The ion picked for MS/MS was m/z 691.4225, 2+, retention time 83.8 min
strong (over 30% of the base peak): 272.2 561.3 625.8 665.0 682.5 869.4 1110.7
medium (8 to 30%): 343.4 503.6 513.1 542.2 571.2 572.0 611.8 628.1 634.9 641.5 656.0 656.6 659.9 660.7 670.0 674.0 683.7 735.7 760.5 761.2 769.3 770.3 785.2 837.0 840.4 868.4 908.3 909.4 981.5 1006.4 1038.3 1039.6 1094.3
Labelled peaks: 272.2 -> y(2)+, 343.4 -> b(1)+, 542.2 -> b(3)+, 641.5 -> b(4)+, 682.5 -> p-H2O++, 769.3 -> b(5)+, 840.4 -> y(7)+, 868.4 -> b(6)+, 981.5 -> b(7)+, 1039.6 -> y(9)+, 1110.7 -> b(8)+
Candidate: [TMT6plex]-LAQVQVLEPR
ID confidence: 99%
Could also be: none
Calculated monoisotopic mass: 1380.8292 Da
Bonds covered: 7 of 9
Order not shown by the fragments: A2-Q3, P9-R10

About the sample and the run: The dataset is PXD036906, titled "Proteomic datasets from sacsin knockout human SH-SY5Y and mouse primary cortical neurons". The sample comes from Mus musculus. Digestion: trypsin. Fragmentation method: CID. Fragment tolerance: 0.5 m/z.